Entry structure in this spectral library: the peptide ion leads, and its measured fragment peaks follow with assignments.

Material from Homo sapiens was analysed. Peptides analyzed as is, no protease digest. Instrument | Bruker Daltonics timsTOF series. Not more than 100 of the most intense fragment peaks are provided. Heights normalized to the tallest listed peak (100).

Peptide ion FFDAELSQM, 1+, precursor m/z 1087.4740
268.141 ... 12
307.101 ... 10
312.103 ... 10
316.107 ... 15 = int. DAE
347.133 ... 11 = y3-H2O
348.118 ... 20
351.106 ... 10
357.141 ... 10
359.152 ... 11
365.140 ... 9 = y3
371.180 ... 15
378.183 ... 10
390.204 ... 10
399.155 ... 11
401.199 ... 11 = int. AELS
403.170 ... 10
410.174 ... 50 = b3
411.162 ... 14
418.193 ... 25
429.188 ... 24
434.225 ... 22
436.179 ... 15
441.191 ... 25
446.224 ... 15
455.150 ... 9
457.186 ... 13
459.217 ... 24
460.129 ... 10
461.228 ... 16
463.179 ... 57 = int. FDAE
476.176 ... 12
478.231 ... 14 = y4
481.208 ... 33 = b4
489.242 ... 14
502.128 ... 12
503.233 ... 14
509.197 ... 15
520.228 ... 11
521.251 ... 20
523.247 ... 14
529.246 ... 18
533.162 ... 12
544.235 ... 15
547.229 ... 17
549.240 ... 21
560.247 ... 24
563.167 ... 14
565.226 ... 22
576.263 ... 26
582.251 ... 85 = a5
583.112 ... 22
591.225 ... 14
592.260 ... 28
599.270 ... 15
607.094 ... 21
608.239 ... 11
610.248 ... 100 = b5
634.283 ... 23
637.250 ... 14
639.165 ... 17
643.189 ... 11
645.272 ... 21
650.299 ... 16
652.263 ... 21
661.289 ... 16 = y6-NH3
663.252 ... 13
668.306 ... 14
671.237 ... 14
673.276 ... 29
678.301 ... 59 = y6
680.265 ... 16
684.315 ... 10
693.247 ... 10
695.347 ... 42 = a6
697.284 ... 25
704.210 ... 12
705.316 ... 17 = b6-H2O
710.247 ... 10
723.333 ... 61 = b6
726.310 ... 14
738.300 ... 11
741.588 ... 9
756.329 ... 9
765.292 ... 11
773.240 ... 11
789.406 ... 12
792.352 ... 17 = b7-H2O
806.380 ... 9
809.383 ... 11
810.351 ... 23 = b7
824.367 ... 13
836.455 ... 12
867.388 ... 10
894.435 ... 11
924.451 ... 10
938.420 ... 26 = b8
998.414 ... 11
1052.455 ... 9
1054.451 ... 10
1068.551 ... 10
Posterior probability: 99%